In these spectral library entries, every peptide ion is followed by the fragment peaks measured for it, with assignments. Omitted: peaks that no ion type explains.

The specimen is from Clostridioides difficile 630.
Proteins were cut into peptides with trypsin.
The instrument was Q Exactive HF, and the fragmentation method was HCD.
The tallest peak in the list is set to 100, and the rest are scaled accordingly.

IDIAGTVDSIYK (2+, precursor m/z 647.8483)
129.102 43 y1-18
130.087 16 y1-17
136.076 22 imm. Y
147.113 27 y1
157.134 25 int. IA-28
185.129 16 int. IA
201.124 49 a2
229.119 86 b2
240.135 4 int. GTV-18
258.147 4 int. GTV
300.155 19 int. DIA
310.177 33 y2
342.203 31 b3
373.175 5 int. GTVD
413.239 5 b4
423.262 4 y3
510.293 31 y4
625.316 21 y5
724.389 17 y6
825.439 14 y7
864.444 15 y8-18
882.456 100 y8
935.488 12 y9-18
953.495 99 y9
1048.564 4 y10-18
1066.577 28 y10
1181.606 25 y11
Estimated confidence: high, 99%

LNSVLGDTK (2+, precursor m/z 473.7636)
129.102 40 y1-18
130.086 24 y1-17
147.113 35 y1
159.113 13 int. SV-28
187.108 10 int. SV
200.140 16 a2
202.083 5 int. NS
211.108 44 b2-17
228.135 60 b2
230.151 16 y2-18
248.161 96 y2
274.103 4 int. GDT
286.141 12 int. LGD
297.156 26 b3-18
298.139 9 b3-17
300.191 3 int. SVL
301.151 14 int. NSV
315.167 16 b3
363.188 15 y3
387.187 3 int. LGDT
396.226 3 b4-18
402.200 6 y4-18
420.210 47 y4
515.283 4 y5-18
533.294 100 y5
632.361 24 y6
701.379 5 y7-18
719.392 76 y7
815.428 10 y8-18
816.406 16 y8-17
833.437 37 y8
Estimated confidence: high, 99%

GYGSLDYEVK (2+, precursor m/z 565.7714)
129.103 5 y1-18
130.087 6 y1-17
136.076 78 imm. Y
145.060 2 int. GS
147.113 8 y1
193.097 100 a2
201.123 1 int. SL
221.093 16 b2
229.118 1 int. LD
246.182 14 y2
251.102 3 int. DY-28
278.115 5 b3
279.097 3 int. DY
293.113 6 int. YE
316.149 3 int. SLD
357.213 5 y3-18
373.171 4 int. GSLD
375.224 3 y3
392.182 3 int. LDY
408.141 6 int. DYE
446.722 1 y8-18^2
479.214 1 int. SLDY
538.286 13 y4
653.314 11 y5
766.398 8 y6
853.434 8 y7
867.359 1 b8-18
892.439 5 y8-18
910.453 39 y8
Estimated confidence: high, 99%